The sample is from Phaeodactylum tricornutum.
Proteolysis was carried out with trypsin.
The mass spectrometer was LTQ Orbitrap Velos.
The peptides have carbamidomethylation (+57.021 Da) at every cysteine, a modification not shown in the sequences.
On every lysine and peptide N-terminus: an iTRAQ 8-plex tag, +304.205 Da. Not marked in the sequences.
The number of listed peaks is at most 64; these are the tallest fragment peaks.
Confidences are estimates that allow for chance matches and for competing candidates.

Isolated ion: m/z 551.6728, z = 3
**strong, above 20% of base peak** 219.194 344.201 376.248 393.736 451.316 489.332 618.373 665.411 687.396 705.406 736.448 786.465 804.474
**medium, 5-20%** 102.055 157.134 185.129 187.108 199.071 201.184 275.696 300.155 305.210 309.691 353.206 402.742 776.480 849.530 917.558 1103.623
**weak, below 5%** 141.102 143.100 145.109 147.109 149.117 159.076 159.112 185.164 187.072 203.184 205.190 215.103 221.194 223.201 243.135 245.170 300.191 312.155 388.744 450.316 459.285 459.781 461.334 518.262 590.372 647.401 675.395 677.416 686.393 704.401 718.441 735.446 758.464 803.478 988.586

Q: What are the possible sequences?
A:
#1 ALESVLADVK [99%]

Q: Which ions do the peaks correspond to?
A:
451.316: y1
275.696: y2 2+
665.411: y3
736.448: y4
849.530: y5
376.248: b1
489.332: b2
618.373: b3
705.406: b4
804.474: b5
917.558: b6
988.586: b7
1103.623: b8
647.401: y3-H2O
718.441: y4-H2O
687.396: b4-H2O
786.465: b5-H2O
461.334: a2
677.416: a4
776.480: a5
157.134: int LA-CO
159.076: int AD-CO
159.112: int SV-CO
185.129: int LA
187.072: int AD
187.108: int SV
215.103: int DV
243.135: int LE
300.155: int LAD
300.191: int SVL
102.055: E immonium
305.210: whole tag

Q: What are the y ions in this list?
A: y1, y2, y3, y4 and y5.